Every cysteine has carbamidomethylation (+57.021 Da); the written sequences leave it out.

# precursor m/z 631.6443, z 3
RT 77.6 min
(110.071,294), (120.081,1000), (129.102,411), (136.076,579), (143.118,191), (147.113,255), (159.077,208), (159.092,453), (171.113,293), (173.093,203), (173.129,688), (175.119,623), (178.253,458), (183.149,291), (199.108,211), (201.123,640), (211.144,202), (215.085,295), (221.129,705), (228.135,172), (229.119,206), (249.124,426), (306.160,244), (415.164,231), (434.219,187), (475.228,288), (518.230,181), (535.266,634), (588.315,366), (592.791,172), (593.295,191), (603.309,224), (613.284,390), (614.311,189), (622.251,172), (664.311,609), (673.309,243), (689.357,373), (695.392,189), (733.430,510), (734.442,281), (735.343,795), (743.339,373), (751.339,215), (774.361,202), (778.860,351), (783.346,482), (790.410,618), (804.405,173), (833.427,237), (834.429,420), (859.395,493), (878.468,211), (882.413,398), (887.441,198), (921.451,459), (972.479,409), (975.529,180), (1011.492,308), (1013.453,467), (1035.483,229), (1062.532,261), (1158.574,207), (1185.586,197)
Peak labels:
175.119 y_1
434.219 y_3
535.266 y_4
664.311 y_5
735.343 y_6
882.413 y_7
201.123 b_2
695.392 b_6
1011.492 b_10
173.129 a_2
110.071 imm. H
120.081 imm. F
Sequences that fit: {"SLIMHLDGSGFAETMQR": "fairly high"}
Modifications: none
Molecular formula: C80H129N23O26S2
Calculated monoisotopic mass: 1891.8921 Da
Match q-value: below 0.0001
From protein: Uncharacterized protein (Moth_0641, Q2RKS0)
Protein positions: 390-406

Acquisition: Species: Moorella thermoacetica ATCC 39073. Recorded for this sample: strain: ATCC 39073. Peptides were produced with trypsin as the protease. Fragmentation: HCD; instrument: Orbitrap Fusion Lumos.